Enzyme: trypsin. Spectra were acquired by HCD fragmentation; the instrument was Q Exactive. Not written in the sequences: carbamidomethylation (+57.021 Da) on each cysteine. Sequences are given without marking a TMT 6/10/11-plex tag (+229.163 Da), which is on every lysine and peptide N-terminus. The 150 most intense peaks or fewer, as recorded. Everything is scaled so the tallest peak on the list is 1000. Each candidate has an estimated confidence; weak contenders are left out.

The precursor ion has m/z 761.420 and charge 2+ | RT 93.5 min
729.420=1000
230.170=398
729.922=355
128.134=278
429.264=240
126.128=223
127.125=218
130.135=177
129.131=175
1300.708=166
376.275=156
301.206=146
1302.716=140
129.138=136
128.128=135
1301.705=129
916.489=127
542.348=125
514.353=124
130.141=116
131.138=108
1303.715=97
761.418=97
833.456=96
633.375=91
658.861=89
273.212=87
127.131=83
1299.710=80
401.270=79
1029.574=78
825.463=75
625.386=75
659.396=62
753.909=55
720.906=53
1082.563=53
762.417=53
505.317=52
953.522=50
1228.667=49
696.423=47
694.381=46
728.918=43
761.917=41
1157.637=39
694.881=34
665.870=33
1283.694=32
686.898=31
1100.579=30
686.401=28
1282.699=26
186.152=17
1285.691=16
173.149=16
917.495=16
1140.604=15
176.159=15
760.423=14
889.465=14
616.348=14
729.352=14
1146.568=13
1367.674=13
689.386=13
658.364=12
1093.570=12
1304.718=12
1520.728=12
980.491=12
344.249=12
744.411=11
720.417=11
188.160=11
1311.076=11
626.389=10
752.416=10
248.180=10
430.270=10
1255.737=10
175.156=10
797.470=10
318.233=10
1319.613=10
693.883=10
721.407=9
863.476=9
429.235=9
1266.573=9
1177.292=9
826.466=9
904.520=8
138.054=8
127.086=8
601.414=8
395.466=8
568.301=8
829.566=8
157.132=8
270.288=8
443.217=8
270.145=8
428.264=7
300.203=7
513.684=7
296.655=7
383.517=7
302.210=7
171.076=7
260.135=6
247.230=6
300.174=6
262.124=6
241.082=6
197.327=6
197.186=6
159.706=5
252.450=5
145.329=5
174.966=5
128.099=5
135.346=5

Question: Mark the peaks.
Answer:
y1 +K 376.275
y2 +E 505.317
y3 +Q 633.375
y5 +AE 833.456
y6 +M(ox) 980.491
y7 +L 1093.570
b1 +A 301.206
b2 +Q 429.264
b3 +L 542.348
b4 +M(ox) 689.386
b6 +AE 889.465
b8 +QE 1146.568
y3-NH3 616.348
y4-H2O 744.411
y6-CH4SO 916.489
y7-CH4SO 1029.574
y8-CH4SO 1157.637
b4-CH4SO 625.386
b5-CH4SO 696.423
b6-CH4SO 825.463
b7-CH4SO 953.522
b8-CH4SO 1082.563
a1 273.212
a2 401.270
a3 514.353
precursor-CH4SO(2+) 729.420
precursor-H2O(2+) 752.416
precursor(2+) 761.418
intact tag 230.170
reporter ion 126.128
reporter ion 127.125
reporter ion 127.131
reporter ion 128.128
reporter ion 128.134
reporter ion 129.131
reporter ion 129.138
reporter ion 130.135
reporter ion 130.141
reporter ion 131.138
b1 M+1 302.210
b2 M+1 430.270
b4-CH4SO M+1 626.389
precursor-CH4SO(2+) M+1 729.922
precursor(2+) M+1 761.917
precursor(2+) M+2 762.417
b6-CH4SO M+1 826.466
y6-CH4SO M+1 917.495

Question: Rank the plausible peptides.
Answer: AQLM(ox)AEQEK (99%)

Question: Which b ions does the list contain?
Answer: b1, b2, b3, b4, b6 and b8.

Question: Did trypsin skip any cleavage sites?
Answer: No, none.